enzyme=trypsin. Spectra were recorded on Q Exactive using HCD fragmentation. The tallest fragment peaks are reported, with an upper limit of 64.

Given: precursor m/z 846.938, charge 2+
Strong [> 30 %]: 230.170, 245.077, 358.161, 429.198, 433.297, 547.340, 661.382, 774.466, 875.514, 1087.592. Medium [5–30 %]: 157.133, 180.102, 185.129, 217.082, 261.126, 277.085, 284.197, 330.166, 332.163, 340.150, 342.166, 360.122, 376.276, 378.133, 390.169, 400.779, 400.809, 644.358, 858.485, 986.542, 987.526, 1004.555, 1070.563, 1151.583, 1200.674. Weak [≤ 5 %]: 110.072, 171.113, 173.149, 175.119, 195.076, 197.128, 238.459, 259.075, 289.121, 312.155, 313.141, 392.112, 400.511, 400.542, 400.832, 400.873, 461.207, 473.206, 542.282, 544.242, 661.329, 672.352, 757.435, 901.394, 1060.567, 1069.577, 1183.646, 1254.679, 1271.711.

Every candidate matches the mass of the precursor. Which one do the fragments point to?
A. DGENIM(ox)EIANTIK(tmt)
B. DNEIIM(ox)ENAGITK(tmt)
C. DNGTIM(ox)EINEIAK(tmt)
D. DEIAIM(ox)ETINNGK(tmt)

D, sequence DEIAIM(ox)ETINNGK(tmt). Matched b and y ion counts: 1 for A, 1 for B, 1 for C and 12 for D.

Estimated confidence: 0.99
Peak labels:
m/z 157.133: int. IA-CO
m/z 185.129: int. IA
m/z 217.082: a2
m/z 230.170: intact tag
m/z 245.077: b2
m/z 259.075: int. M(ox)E-H2O
m/z 261.126: int. IM(ox)
m/z 277.085: int. M(ox)E
m/z 330.166: a3
m/z 332.163: int. AIM(ox)
m/z 340.150: b3-H2O
m/z 358.161: b3
m/z 360.122: int. M(ox)ET-H2O
m/z 376.276: y1
m/z 378.133: int. M(ox)ET
m/z 390.169: int. IM(ox)E
m/z 429.198: b4
m/z 433.297: y2
m/z 461.207: int. AIM(ox)E
m/z 542.282: b5
m/z 547.340: y3
m/z 644.358: y4-NH3
m/z 661.382: y4
m/z 757.435: y5-NH3
m/z 774.466: y5
m/z 858.485: y6-NH3
m/z 875.514: y6
m/z 901.394: b8-H2O
m/z 986.542: y7-H2O
m/z 987.526: y7-NH3
m/z 1004.555: y7
m/z 1087.592: y8-CH4SO
m/z 1151.583: y8
m/z 1200.674: y9-CH4SO
m/z 1271.711: y10-CH4SO